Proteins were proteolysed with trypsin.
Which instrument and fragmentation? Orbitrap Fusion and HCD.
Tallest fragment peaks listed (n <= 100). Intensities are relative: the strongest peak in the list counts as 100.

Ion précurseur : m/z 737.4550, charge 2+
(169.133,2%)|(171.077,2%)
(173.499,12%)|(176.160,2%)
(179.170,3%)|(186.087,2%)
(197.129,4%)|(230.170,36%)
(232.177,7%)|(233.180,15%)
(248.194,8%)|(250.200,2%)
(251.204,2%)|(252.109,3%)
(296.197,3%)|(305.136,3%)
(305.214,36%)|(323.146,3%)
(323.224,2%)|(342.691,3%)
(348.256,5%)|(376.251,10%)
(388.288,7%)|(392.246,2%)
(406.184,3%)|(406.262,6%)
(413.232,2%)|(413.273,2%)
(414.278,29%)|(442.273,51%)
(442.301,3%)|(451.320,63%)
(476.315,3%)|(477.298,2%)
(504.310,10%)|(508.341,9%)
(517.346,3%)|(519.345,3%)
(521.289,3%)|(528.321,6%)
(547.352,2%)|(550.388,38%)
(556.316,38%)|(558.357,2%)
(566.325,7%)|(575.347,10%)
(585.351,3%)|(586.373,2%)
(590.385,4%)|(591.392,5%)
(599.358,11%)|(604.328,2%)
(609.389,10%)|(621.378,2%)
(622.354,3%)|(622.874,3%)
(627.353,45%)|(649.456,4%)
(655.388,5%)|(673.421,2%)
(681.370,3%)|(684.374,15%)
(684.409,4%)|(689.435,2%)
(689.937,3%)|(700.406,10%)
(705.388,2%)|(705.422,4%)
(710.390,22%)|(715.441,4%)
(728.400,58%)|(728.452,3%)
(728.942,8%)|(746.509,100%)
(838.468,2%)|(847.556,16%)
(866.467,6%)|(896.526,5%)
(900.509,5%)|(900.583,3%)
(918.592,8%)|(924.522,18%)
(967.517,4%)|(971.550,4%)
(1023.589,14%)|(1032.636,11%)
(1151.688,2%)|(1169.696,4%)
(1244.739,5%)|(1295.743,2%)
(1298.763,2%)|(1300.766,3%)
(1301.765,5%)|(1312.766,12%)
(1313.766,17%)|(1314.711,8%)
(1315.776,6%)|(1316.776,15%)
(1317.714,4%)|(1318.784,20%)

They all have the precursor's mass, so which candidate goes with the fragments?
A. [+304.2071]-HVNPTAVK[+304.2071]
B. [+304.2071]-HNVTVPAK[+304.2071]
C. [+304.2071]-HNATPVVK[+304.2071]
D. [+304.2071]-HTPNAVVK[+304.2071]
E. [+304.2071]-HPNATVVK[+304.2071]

(C)
Matches (b and y ions) = 7 for A, 7 for B, 14 for C, 8 for D and 8 for E.

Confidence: firm
Peak annotations:
mz,ion
746.509,y4
451.320,y1
728.400,b4
442.273,b1
627.353,b3
550.388,y2
556.316,b2
305.214,cleaved tag
414.278,a1
710.390,b4-H2O
924.522,b6
847.556,y5
1023.589,b7
1032.636,y7
599.358,a3
700.406,a4
918.592,y6
728.942,precursor-NH3++
528.321,a2
896.526,a6
197.129,int PV
649.456,y3
296.197,int PVV
728.452,precursor-H2O++
900.583,y6-H2O
169.133,int PV-CO
186.087,int NA
413.232,b5++